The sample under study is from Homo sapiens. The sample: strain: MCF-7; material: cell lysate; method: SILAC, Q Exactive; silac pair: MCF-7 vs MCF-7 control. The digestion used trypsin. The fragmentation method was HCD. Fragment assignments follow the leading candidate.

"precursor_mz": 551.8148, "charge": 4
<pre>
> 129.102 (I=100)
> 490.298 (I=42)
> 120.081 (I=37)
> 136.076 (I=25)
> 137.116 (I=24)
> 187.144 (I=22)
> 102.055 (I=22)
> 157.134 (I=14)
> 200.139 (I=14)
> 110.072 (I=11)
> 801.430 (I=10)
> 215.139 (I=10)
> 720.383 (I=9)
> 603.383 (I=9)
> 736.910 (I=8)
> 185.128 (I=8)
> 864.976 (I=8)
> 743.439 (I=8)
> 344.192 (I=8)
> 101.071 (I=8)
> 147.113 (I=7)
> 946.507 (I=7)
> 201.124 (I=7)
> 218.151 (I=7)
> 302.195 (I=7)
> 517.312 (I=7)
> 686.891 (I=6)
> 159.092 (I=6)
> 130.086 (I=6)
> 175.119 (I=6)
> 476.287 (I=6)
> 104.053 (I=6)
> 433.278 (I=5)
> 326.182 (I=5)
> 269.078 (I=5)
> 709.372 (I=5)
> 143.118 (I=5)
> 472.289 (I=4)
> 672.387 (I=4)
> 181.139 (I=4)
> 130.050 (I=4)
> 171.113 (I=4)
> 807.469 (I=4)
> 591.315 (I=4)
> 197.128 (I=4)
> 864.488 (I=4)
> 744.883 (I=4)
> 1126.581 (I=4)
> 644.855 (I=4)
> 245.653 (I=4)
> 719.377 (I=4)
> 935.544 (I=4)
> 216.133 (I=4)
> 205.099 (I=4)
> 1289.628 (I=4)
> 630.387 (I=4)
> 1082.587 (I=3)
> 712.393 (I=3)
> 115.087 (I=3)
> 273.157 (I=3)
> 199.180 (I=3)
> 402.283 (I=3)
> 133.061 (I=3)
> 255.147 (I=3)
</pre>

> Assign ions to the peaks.
- 147.113: y1 +K
- 218.151: y2 +A
- 433.278: y4 +SK
- 490.298: y5 +G
- 245.653: y5²⁺
- 603.383: y6 +L
- 302.195: y6²⁺
- 686.891: y12²⁺
- 743.439: y13²⁺ +L
- 807.469: y14²⁺ +Q
- 864.976: y15²⁺ +N(+0.98)
- 946.507: y16²⁺ +Y
- 185.128: b2 +LA
- 476.287: b4 +KY
- 591.315: b5 +N(+0.98)
- 719.377: b6 +Q
- 672.387: b11²⁺
- 736.910: b12²⁺ +E
- 801.430: b13²⁺ +E
- 129.102: y1-H2O
- 130.086: y1-NH3
- 200.139: y2-H2O
- 201.124: y2-NH3
- 472.289: y5-H2O
- 157.134: a2
- 255.147: internal GSK-H2O
- 273.157: internal GSK
- 344.192: internal GSKA
- 101.071: immonium Q
- 102.055: immonium E
- 136.076: immonium Y

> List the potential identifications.
LAKYN(+0.98)QLLRIEEELGSKAK
Probability correct: 98%

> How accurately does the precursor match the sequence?
m/z (calc) = 551.8126; error = +4.0 ppm.